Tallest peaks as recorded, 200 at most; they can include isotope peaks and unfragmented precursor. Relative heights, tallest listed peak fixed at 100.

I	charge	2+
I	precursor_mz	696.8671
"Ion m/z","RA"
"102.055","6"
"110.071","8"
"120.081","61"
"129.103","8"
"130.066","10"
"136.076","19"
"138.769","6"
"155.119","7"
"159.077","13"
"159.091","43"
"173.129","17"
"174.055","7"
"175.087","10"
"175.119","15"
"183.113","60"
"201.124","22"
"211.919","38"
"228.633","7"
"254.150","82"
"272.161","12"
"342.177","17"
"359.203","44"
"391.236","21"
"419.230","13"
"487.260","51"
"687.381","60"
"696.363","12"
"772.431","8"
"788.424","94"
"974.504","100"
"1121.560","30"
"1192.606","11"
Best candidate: LSAFWTSLGAPSR
Posterior probability: 99%
Also possible: n/a
Chemical formula: C64H97N17O18 | Calculated monoisotopic mass: 1391.7197 Da | Matched intensity: 84% | Backbone bonds with an ion: 8 of 12 | From protein: Probable NADH-dependent butanol dehydrogenase 2 (yugK, O05240) | Position in protein: 332-344 | Neutral mass: 1391.720 Da
Fragment ions:
974.50: y9
788.42: y8
254.15: b3-H2O
120.08: imm. F
183.11: b2-H2O
687.38: y7
487.26: y5
359.20: y3
159.09: imm. W
1121.56: y10
201.12: b2
391.24: a4
342.18: y3-NH3
173.13: a2
175.12: y1
159.08: int. SA
419.23: b4
272.16: b3
1192.61: y11

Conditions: Taxon: Bacillus subtilis subsp. subtilis str. 168. Sample details: strain: 168. Digestion of the proteins employed trypsin. These spectra were measured on Q Exactive.